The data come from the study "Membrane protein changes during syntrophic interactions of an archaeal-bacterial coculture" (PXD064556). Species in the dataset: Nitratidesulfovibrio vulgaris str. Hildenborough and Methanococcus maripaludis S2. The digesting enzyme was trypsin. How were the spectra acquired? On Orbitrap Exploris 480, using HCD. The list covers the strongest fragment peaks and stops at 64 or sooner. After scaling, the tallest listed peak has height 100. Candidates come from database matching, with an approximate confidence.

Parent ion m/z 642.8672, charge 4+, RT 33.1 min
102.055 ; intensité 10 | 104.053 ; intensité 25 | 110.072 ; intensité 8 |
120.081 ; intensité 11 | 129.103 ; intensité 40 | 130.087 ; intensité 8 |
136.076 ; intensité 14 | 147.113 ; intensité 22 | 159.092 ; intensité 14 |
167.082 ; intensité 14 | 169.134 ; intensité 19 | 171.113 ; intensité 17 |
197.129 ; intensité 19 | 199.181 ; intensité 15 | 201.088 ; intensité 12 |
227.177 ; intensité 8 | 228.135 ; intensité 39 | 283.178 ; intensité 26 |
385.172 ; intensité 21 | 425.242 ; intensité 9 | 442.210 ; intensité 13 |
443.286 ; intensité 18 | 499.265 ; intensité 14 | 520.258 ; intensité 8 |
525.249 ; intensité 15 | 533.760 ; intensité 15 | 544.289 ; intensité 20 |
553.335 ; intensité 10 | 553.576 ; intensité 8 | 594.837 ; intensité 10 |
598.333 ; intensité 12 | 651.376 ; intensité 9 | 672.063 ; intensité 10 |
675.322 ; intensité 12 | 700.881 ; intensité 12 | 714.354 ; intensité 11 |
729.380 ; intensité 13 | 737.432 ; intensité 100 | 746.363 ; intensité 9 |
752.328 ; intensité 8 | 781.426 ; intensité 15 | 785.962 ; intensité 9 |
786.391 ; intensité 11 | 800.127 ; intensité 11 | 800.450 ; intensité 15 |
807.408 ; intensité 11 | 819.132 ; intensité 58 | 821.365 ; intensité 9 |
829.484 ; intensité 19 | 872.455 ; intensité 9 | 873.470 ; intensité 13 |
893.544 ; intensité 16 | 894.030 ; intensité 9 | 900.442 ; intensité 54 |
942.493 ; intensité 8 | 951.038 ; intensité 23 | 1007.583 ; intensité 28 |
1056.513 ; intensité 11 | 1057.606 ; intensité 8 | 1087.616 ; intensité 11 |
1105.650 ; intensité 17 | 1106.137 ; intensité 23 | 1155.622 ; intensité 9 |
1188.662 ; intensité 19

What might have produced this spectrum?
{"IGGMPVIDKSGVLITTINERDVIK": "firm"}

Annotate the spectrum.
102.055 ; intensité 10 [Imm-E] | 104.053 ; intensité 25 [Imm-M] | 110.072 ; intensité 8 [?] |
120.081 ; intensité 11 [?] | 129.103 ; intensité 40 [y1-H2O] | 130.087 ; intensité 8 [y1-NH3] |
136.076 ; intensité 14 [?] | 147.113 ; intensité 22 [y1] | 159.092 ; intensité 14 [?] |
167.082 ; intensité 14 [?] | 169.134 ; intensité 19 [internal PV-CO] | 171.113 ; intensité 17 [b2] |
197.129 ; intensité 19 [internal PV] | 199.181 ; intensité 15 [internal LI-CO] | 201.088 ; intensité 12 [?] |
227.177 ; intensité 8 [internal LI] | 228.135 ; intensité 39 [b3] | 283.178 ; intensité 26 [?] |
385.172 ; intensité 21 [?] | 425.242 ; intensité 9 [internal PVID] | 442.210 ; intensité 13 [?] |
443.286 ; intensité 18 [?] | 499.265 ; intensité 14 [?] | 520.258 ; intensité 8 [?] |
525.249 ; intensité 15 [?] | 533.760 ; intensité 15 [?] | 544.289 ; intensité 20 [?] |
553.335 ; intensité 10 [internal PVIDK] | 553.576 ; intensité 8 [?] | 594.837 ; intensité 10 [y10^2+] |
598.333 ; intensité 12 [?] | 651.376 ; intensité 9 [y11^2+] | 672.063 ; intensité 10 [y18^3+] |
675.322 ; intensité 12 [?] | 700.881 ; intensité 12 [?] | 714.354 ; intensité 11 [?] |
729.380 ; intensité 13 [?] | 737.432 ; intensité 100 [y20^3+] | 746.363 ; intensité 9 [?] |
752.328 ; intensité 8 [?] | 781.426 ; intensité 15 [?] | 785.962 ; intensité 9 [y14^2+] |
786.391 ; intensité 11 [?] | 800.127 ; intensité 11 [y22^3+] | 800.450 ; intensité 15 [?] |
807.408 ; intensité 11 [?] | 819.132 ; intensité 58 [y23^3+] | 821.365 ; intensité 9 [?] |
829.484 ; intensité 19 [y15^2+] | 872.455 ; intensité 9 [?] | 873.470 ; intensité 13 [y7] |
893.544 ; intensité 16 [?] | 894.030 ; intensité 9 [?] | 900.442 ; intensité 54 [?] |
942.493 ; intensité 8 [?] | 951.038 ; intensité 23 [y17^2+] | 1007.583 ; intensité 28 [y18^2+] |
1056.513 ; intensité 11 [?] | 1057.606 ; intensité 8 [?] | 1087.616 ; intensité 11 [y9] |
1105.650 ; intensité 17 [y20^2+] | 1106.137 ; intensité 23 [?] | 1155.622 ; intensité 9 [?] |
1188.662 ; intensité 19 [y10]

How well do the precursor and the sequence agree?
m/z calculated: 642.8662. Resulting error: +1.6 ppm.

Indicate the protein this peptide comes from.
CBS domain (MMP1252, Q6LXU5, Methanococcus maripaludis), residues 113 to 136.

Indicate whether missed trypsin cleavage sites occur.
Count: 2. Location: after K9 and R20.

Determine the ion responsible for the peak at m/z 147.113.
What appears at m/z 147.113 is y1, namely the last residue (K), charge 1+.